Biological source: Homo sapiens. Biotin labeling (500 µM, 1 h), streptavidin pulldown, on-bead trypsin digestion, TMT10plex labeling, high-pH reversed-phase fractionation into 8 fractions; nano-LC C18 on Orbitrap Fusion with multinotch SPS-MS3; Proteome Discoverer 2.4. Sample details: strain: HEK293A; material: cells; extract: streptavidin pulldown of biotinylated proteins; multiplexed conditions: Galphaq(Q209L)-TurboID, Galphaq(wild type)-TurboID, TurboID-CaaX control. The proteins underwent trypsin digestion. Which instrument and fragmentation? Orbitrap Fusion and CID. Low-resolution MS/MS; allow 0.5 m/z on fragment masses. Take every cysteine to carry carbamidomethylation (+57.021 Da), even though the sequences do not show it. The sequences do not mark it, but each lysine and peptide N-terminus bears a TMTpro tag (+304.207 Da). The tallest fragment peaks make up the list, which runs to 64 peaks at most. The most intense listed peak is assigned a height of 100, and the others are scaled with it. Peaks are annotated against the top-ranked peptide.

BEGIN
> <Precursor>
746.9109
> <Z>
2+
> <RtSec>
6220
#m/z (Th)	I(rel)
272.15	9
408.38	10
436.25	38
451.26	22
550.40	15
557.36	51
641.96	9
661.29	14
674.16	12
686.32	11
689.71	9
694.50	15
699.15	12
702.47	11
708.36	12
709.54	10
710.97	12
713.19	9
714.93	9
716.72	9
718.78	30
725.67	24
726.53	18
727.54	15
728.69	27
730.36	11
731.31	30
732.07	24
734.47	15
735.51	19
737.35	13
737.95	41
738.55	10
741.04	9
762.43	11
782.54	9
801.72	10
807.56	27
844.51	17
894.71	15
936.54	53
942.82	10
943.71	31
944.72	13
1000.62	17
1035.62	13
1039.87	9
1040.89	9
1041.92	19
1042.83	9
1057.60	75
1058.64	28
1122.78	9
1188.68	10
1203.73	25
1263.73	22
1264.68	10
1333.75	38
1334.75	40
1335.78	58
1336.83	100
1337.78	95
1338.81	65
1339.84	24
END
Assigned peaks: y_2 +PR 272.15; y_5 +VSV 557.36; y_6 +E 686.32; y_9 +GSI 943.71; y_10 +G 1000.62; y_11 +G 1057.60; b_1 +M 436.25; b_3 +GG 550.40; b_5 +GS 694.50; b_6 +I 807.56; b_7 +E 936.54; b_8 +V 1035.62; b_10-H2O 1203.73; a_1 408.38; prec-H2O²⁺ 737.95; y_9 13C 944.72; y_11 13C 1058.64
Proposed peptide: MGGGSIEVSVPR
Probability: 99%
PTMs: only the fixed ones; Chemical formula: C57[13C]7H110N16[15N]2O20S; Intensity explained: 32%; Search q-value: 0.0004; Protein match: Far upstream element-binding protein 3 (FUBP3, Q96I24); Location: 251-262; Organism: Homo sapiens; Order not fixed by the main ion series: G4-S5, S9-V10, P11-R12